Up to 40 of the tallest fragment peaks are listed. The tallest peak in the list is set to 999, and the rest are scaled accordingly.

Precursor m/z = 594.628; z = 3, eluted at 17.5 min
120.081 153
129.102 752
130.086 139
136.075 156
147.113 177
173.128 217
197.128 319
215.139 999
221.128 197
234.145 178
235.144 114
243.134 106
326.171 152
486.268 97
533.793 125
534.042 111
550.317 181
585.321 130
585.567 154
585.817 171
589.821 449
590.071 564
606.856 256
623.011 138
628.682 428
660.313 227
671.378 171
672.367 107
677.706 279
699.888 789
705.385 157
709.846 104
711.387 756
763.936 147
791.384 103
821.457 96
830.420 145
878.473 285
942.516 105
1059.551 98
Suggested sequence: SLYVTDSDNGQGLEKR
Confidence: uncertain
Observed mass: 1780.862 Da
Assigned peaks:
y12++ 660.313
y13++ 709.846
y14++ 791.384
a2 173.128
immonium Y 136.075

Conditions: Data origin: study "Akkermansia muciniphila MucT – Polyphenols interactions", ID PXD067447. Organism of origin: Akkermansia muciniphila ATCC BAA-835. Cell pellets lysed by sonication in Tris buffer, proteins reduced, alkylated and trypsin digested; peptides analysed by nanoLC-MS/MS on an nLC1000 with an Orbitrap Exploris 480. Experimental condition: strain: MucT (ATCC BAA-835); material: cells; medium: basal medium; treatment: vehicle control; time: 12 h. Digestion enzyme: trypsin. Instrument used: Orbitrap Exploris 480. Fragmentation used: HCD.